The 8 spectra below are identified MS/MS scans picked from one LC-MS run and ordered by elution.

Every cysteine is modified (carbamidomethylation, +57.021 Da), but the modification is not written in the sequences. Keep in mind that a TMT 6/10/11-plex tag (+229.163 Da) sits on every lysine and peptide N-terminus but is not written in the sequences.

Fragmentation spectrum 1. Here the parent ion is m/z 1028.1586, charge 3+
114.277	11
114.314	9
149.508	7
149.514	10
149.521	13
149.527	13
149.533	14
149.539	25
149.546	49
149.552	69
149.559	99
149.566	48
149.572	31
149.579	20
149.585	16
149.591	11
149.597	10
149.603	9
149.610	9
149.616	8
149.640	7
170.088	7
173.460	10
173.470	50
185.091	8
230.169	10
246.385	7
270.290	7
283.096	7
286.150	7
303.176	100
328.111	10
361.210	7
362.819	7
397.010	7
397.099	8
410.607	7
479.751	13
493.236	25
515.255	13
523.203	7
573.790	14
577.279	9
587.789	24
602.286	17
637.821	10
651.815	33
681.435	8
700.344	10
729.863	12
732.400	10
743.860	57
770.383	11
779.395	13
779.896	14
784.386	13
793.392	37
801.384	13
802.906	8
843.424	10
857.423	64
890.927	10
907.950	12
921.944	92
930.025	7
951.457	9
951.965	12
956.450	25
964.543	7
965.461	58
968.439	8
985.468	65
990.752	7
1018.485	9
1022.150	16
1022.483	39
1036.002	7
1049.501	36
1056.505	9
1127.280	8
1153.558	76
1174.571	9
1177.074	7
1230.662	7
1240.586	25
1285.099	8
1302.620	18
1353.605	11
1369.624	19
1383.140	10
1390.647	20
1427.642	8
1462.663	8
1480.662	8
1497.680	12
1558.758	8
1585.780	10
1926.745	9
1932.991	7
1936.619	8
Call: MQSRPESEQPSVQESPAPSAQSPDQR - 99%
Molecular formula: C123[13C]4H205N38[15N]O48S
Mass error: -2.7 ppm
Matched intensity: 54%
Protein match: C2H2-type domain-containing protein (CTHT_0041460, G0SA95)
Fragment ions:
y(2): 303.176
y(4): 515.255
y(5): 602.286
y(7): 801.384
y(9): 985.468
y(9)++: 493.236
y(10): 1056.505
y(11): 1153.558
y(11)++: 577.279
y(12): 1240.586
y(13): 1369.624
y(14): 1497.680
y(17)++: 890.927
b(1): 361.210
b(4): 732.400
b(6)++: 479.751
b(8): 1174.571
b(8)++: 587.789
b(9): 1302.620
b(9)++: 651.815
b(10)++: 700.344
b(11)++: 743.860
b(12): 1585.780
b(12)++: 793.392
b(13)++: 857.423
b(14)++: 921.944
b(15)++: 965.461
b(17)++: 1049.501
b(20)++: 1177.074
b(24)++: 1390.647
y(2)-NH3: 286.150
y(9)-NH3: 968.439
y(14)-NH3: 1480.662
b(12)-H2O++: 784.386
b(15)-H2O++: 956.450
precursor-H2O+++: 1022.150
precursor-NH3+++: 1022.483
internal PS: 185.091
tag ion: 230.169

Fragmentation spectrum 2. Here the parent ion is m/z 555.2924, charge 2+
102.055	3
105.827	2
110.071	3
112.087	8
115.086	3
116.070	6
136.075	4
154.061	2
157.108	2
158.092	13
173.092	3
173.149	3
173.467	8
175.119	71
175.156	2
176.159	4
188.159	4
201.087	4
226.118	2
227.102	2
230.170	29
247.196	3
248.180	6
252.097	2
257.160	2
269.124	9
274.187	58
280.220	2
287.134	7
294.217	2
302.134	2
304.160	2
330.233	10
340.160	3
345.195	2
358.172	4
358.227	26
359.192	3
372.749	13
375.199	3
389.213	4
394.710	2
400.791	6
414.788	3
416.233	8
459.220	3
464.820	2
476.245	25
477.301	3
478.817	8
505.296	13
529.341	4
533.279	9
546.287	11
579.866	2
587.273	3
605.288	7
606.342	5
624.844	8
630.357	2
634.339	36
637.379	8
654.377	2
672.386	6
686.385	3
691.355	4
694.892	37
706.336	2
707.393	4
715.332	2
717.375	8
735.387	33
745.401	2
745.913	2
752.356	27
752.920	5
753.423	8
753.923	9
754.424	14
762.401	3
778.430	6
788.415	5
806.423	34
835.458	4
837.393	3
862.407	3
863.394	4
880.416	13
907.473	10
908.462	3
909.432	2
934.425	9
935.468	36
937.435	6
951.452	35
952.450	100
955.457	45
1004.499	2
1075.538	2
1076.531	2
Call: QFETAER - 99%
Molecular formula: C45[13C]4H77N12[15N]O16
Mass error: -1.2 ppm
Matched intensity: 45%
Protein match: TUG ubiquitin-like domain-containing protein (CTHT_0054180, G0SBN2)
Fragment ions:
y(1): 175.119
y(2): 304.160
y(3): 375.199
y(4): 476.245
y(5): 605.288
y(6): 752.356
b(1): 358.227
b(2): 505.296
b(3): 634.339
b(4): 735.387
b(5): 806.423
b(6): 935.468
y(1)-H2O: 157.108
y(1)-NH3: 158.092
y(2)-NH3: 287.134
y(3)-NH3: 358.172
y(4)-NH3: 459.220
y(5)-H2O: 587.273
b(4)-H2O: 717.375
b(5)-H2O: 788.415
a(1): 330.233
a(2): 477.301
a(3): 606.342
a(4): 707.393
a(5): 778.430
a(6): 907.473
precursor-H2O++: 546.287
internal ETA: 302.134
imm(E): 102.055
imm(R-NH3): 112.087
tag ion: 230.170

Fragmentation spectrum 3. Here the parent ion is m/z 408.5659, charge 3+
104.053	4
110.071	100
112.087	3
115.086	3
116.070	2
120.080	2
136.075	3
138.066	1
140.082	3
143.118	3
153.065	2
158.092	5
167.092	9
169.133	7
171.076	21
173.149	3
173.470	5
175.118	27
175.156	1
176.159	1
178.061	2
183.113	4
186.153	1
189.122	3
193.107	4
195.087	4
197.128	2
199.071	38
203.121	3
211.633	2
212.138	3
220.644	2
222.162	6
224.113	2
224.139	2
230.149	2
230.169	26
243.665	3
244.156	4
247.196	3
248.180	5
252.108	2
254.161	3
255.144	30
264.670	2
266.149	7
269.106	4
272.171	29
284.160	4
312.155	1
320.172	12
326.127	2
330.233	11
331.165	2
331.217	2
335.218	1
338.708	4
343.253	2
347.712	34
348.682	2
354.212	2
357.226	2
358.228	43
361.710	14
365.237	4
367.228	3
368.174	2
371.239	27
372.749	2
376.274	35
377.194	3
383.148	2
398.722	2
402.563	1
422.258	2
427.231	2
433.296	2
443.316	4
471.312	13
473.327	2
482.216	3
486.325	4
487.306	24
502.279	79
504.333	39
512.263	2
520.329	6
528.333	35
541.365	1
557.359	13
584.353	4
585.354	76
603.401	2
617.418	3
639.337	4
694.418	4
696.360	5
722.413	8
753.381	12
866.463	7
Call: QIGGHMVPR - 99%
Molecular formula: C50[13C]4H91N16[15N]O13S
Mass error: -4.0 ppm
Matched intensity: 65%
Protein match: Putative ras guanyl-nucleotide exchange factor (CTHT_0002130, G0RZ91)
Fragment ions:
y(1): 175.118
y(2): 272.171
y(3): 371.239
y(4): 502.279
y(5): 639.337
y(5)++: 320.172
y(6): 696.360
y(6)++: 348.682
y(7): 753.381
y(7)++: 377.194
y(8): 866.463
b(1): 358.228
b(2): 471.312
b(3): 528.333
b(4): 585.354
b(5): 722.413
b(5)++: 361.710
b(6)++: 427.231
y(1)-NH3: 158.092
y(2)-H2O: 254.161
y(2)-NH3: 255.144
y(3)-NH3: 354.212
a(1): 330.233
a(2): 443.316
a(4): 557.359
a(5): 694.418
precursor-H2O+++: 402.563
internal GH-CO: 167.092
internal VP-CO: 169.133
internal GH: 195.087
internal VP: 197.128
internal GGH: 252.108
internal HM: 269.106
internal GHM: 326.127
internal HMV: 368.174
internal GGHM: 383.148
imm(M): 104.053
imm(H): 110.071
imm(R-NH3): 112.087
tag ion: 230.169

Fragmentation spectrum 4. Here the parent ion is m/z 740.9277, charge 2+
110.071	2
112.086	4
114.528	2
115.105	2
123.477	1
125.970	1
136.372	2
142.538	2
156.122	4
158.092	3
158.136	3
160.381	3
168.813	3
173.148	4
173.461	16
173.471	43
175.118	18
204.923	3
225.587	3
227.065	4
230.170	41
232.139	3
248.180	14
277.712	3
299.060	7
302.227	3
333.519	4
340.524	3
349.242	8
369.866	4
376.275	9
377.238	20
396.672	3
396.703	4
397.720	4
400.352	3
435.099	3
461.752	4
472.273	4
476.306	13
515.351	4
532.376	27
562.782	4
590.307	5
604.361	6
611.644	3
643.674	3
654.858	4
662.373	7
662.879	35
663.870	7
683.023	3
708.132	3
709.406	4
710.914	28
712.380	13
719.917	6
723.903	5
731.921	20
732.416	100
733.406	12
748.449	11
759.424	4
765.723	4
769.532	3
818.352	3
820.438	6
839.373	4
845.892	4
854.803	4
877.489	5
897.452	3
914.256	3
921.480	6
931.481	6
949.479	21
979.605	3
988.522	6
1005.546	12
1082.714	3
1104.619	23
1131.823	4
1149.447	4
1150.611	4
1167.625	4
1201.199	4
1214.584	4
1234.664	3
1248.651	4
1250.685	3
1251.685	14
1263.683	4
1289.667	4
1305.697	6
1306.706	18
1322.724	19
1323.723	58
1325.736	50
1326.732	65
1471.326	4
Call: FVQESEKR - 99%
Molecular formula: C60[13C]8H111N15[15N]2O19
Mass error: -2.9 ppm
Matched intensity: 37%
Protein match: RuvB-like helicase (CTHT_0006170, G0RYC2)
Fragment ions:
y(1): 175.118
y(2): 532.376
y(4): 748.449
y(5): 877.489
y(6): 1005.546
y(7): 1104.619
b(1): 377.238
b(2): 476.306
b(3): 604.361
b(4): 733.406
b(5): 820.438
b(6): 949.479
y(1)-NH3: 158.092
y(2)-NH3: 515.351
y(6)-NH3: 988.522
a(1): 349.242
a(6): 921.480
precursor-H2O++: 731.921
precursor-NH3++: 732.416
imm(R-NH3): 112.086
tag ion: 230.170

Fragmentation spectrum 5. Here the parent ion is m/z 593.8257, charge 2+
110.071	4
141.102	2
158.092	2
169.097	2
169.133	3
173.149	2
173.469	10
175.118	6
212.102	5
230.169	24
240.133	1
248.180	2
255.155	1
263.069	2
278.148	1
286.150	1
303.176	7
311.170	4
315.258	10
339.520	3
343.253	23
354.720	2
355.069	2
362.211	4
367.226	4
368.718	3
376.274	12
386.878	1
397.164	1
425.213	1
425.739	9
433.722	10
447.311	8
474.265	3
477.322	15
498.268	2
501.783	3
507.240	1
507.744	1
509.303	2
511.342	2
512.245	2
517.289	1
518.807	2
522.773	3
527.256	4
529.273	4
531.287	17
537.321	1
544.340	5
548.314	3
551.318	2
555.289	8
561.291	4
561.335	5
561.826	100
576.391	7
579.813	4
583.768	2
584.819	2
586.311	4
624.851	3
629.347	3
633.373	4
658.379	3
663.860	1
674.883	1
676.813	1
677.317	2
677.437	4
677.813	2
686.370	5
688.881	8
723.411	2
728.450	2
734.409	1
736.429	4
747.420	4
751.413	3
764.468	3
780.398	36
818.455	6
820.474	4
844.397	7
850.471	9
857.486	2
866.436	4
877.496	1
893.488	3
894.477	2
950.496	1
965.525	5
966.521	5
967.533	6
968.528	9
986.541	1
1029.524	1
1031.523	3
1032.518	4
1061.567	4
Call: LPAM(+15.99)PEGAR - 90%
Molecular formula: C48[13C]4H88N13[15N]O15S
Mass error: -0.9 ppm
Matched intensity: 42%
Protein match: 1,3-beta-glucanosyltransferase (CTHT_0035460, G0S6S8)
Fragment ions:
y(1): 175.118
y(3): 303.176
y(5): 529.273
y(8): 844.397
b(1): 343.253
b(3): 511.342
b(4): 658.379
y(1)-NH3: 158.092
y(3)-NH3: 286.150
y(5)-NH3: 512.245
y(8)-CH4SO: 780.398
b(6)-CH4SO: 820.474
b(7)-CH4SO: 877.496
a(1): 315.258
precursor-CH4SO++: 561.826
precursor-H2O++: 584.819
tag ion: 230.169

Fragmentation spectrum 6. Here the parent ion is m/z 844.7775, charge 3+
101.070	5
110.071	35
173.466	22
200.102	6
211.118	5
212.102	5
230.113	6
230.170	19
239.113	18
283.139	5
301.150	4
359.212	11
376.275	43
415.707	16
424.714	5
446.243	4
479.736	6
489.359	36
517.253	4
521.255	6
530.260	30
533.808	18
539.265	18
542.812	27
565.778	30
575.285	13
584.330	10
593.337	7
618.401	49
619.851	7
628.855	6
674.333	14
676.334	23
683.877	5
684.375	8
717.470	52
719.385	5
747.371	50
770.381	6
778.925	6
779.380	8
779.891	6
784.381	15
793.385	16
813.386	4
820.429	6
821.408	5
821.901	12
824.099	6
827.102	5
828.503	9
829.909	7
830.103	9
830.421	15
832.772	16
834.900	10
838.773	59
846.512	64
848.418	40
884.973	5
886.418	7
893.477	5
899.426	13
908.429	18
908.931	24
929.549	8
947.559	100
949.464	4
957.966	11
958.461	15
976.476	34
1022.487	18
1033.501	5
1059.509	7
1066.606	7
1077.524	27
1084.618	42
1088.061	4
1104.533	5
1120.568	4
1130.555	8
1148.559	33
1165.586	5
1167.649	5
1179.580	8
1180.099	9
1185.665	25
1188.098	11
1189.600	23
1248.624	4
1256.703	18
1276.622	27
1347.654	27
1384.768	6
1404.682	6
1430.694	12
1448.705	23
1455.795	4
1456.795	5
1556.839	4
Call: ESETATQTAQATHTEVEIK - 99%
Molecular formula: C101[13C]8H180N26[15N]2O40
Mass error: -0.6 ppm
Matched intensity: 78%
Protein match: Putative woronin body protein (CTHT_0014000, G0S1L2)
Fragment ions:
y(1): 376.275
y(2): 489.359
y(3): 618.401
y(4): 717.470
y(5): 846.512
y(6): 947.559
y(7): 1084.618
y(7)++: 542.812
y(8): 1185.665
y(8)++: 593.337
y(9): 1256.703
y(9)++: 628.855
y(10): 1384.768
y(11): 1455.795
y(12): 1556.839
y(12)++: 778.925
y(14)++: 893.477
b(1): 359.212
b(2): 446.243
b(3): 575.285
b(4): 676.334
b(5): 747.371
b(6): 848.418
b(7): 976.476
b(8): 1077.524
b(9): 1148.559
b(10): 1276.622
b(11): 1347.654
b(12): 1448.705
b(13)++: 793.385
b(15)++: 908.429
b(16)++: 957.966
b(17)++: 1022.487
y(5)-H2O: 828.503
y(6)-H2O: 929.549
y(7)-H2O: 1066.606
y(7)-H2O++: 533.808
y(8)-H2O: 1167.649
y(8)-H2O++: 584.330
y(9)-H2O++: 619.851
y(10)-H2O++: 683.877
y(10)-NH3++: 684.375
y(14)-NH3++: 884.973
b(7)-H2O: 958.461
b(8)-H2O: 1059.509
b(9)-H2O: 1130.555
b(12)-H2O: 1430.694
b(13)-H2O++: 784.381
b(14)-H2O++: 834.900
b(15)-H2O++: 899.426
a(6): 820.429
a(9): 1120.568
a(10): 1248.624
precursor-H2O+++: 838.773
internal AQ: 200.102
internal TH-CO: 211.118
internal TQ-H2O: 212.102
internal TQ: 230.113
internal TH: 239.113
internal ATQ-H2O: 283.139
internal ATQ: 301.150
imm(Q): 101.070
imm(H): 110.071
tag ion: 230.170
b(15)++ iso1: 908.931
y(11) iso1: 1456.795

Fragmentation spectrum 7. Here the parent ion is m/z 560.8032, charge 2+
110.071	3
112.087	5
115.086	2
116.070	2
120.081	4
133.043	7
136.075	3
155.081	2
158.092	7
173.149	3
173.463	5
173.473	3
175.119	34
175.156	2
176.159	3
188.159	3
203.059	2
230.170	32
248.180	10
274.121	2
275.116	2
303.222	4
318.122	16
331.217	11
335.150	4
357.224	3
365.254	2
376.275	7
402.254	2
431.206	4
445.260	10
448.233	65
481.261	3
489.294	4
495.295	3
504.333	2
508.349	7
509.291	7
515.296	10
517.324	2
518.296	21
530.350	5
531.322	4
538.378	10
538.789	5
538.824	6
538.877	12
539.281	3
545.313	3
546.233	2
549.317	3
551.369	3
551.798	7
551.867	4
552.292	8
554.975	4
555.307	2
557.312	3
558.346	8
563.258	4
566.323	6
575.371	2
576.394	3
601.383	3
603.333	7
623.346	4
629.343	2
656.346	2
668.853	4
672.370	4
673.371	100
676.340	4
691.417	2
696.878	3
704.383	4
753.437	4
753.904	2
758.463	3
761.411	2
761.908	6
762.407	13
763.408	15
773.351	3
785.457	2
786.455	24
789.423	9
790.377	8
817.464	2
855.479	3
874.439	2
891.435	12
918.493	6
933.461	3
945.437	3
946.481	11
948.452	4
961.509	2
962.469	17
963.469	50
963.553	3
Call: TNLDLCR - 99%
Molecular formula: C43[13C]4H82N13[15N]O15S
Mass error: +0.8 ppm
Matched intensity: 51%
Protein match: DUF7624 domain-containing protein (CTHT_0058270, G0SCS6)
Fragment ions:
y(1): 175.119
y(2): 335.150
y(3): 448.233
y(4): 563.258
y(5): 676.340
y(6): 790.377
b(1): 331.217
b(2): 445.260
b(3): 558.346
b(4): 673.371
b(5): 786.455
b(6): 946.481
y(1)-NH3: 158.092
y(2)-NH3: 318.122
y(3)-NH3: 431.206
y(4)-NH3: 546.233
y(6)-NH3: 773.351
b(4)-NH3: 656.346
a(1): 303.222
a(3): 530.350
a(5): 758.463
a(6): 918.493
precursor-H2O++: 551.798
precursor-NH3++: 552.292
internal LC: 274.121
imm(R-NH3): 112.087
imm(C(cam)): 133.043
tag ion: 230.170

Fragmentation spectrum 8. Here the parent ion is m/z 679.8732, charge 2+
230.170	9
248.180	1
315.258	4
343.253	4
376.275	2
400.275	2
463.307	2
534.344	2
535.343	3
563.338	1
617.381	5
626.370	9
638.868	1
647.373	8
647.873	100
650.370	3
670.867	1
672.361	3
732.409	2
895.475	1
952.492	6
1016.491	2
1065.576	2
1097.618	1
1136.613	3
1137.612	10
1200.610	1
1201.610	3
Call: IGYDM(+15.99)ASK - 90%
Molecular formula: C54[13C]8H101N11[15N]2O18S
Mass error: +0.1 ppm
Matched intensity: 76%
Protein match: fumarate hydratase (CTHT_0012530, G0S168)
Fragment ions:
y(1): 376.275
y(2): 463.307
y(3): 534.344
y(7): 1016.491
b(1): 343.253
b(2): 400.275
b(3): 563.338
y(4)-CH4SO: 617.381
y(5)-CH4SO: 732.409
y(6)-CH4SO: 895.475
y(7)-CH4SO: 952.492
a(1): 315.258
a(3): 535.343
precursor-CH4SO++: 647.873
precursor-H2O++: 670.867
tag ion: 230.170

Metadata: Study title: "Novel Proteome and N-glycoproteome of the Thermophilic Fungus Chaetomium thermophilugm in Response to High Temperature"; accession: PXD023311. The biological material was derived from Thermochaetoides thermophila. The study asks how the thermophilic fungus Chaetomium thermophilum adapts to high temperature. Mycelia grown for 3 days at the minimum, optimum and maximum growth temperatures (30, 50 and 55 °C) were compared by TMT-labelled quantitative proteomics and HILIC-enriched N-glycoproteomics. Digestion protease: trypsin. Fragmentation was carried out by HCD, with Q Exactive Plus as the instrument.